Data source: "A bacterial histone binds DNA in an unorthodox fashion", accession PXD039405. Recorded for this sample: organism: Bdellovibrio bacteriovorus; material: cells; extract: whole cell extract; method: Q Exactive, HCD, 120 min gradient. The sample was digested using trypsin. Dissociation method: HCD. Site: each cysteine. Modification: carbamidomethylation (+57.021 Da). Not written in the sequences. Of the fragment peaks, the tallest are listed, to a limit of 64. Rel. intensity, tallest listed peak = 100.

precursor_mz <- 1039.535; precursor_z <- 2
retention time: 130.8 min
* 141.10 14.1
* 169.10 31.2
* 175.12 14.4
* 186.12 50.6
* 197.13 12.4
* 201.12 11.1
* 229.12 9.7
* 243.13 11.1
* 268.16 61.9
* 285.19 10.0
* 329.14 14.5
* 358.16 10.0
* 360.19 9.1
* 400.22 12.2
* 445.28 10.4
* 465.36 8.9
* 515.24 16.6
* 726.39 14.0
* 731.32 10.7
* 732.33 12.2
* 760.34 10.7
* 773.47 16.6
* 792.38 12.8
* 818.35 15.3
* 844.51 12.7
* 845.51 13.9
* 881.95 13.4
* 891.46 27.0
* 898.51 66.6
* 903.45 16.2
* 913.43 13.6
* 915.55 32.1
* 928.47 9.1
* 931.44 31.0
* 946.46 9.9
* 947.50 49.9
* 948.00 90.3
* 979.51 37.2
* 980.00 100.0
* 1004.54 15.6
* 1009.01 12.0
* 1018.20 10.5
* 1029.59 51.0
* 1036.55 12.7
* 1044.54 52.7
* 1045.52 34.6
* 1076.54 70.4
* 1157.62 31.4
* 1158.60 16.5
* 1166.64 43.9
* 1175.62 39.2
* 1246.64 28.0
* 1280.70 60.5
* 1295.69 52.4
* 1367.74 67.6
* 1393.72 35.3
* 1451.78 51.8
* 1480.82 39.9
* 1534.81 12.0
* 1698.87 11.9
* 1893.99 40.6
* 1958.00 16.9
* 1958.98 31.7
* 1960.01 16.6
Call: LEDIDVFAVGQGPGSFTGIR
Est. probability: 0.90
Formula: C93H144N24O30
Theoretical neutral mass: 2077.0480 Da
Matched intensity: 17%
Bonds covered: 8 of 19
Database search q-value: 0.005
Neutral mass: 2077.055 Da
Explained peaks:
175.12,y1
243.13,b2
358.16,b3
891.46,y9
903.45,b8
1076.54,y11
1157.62,y12-H2O
1158.60,y12-NH3
1175.62,y12
1246.64,y13
1393.72,y14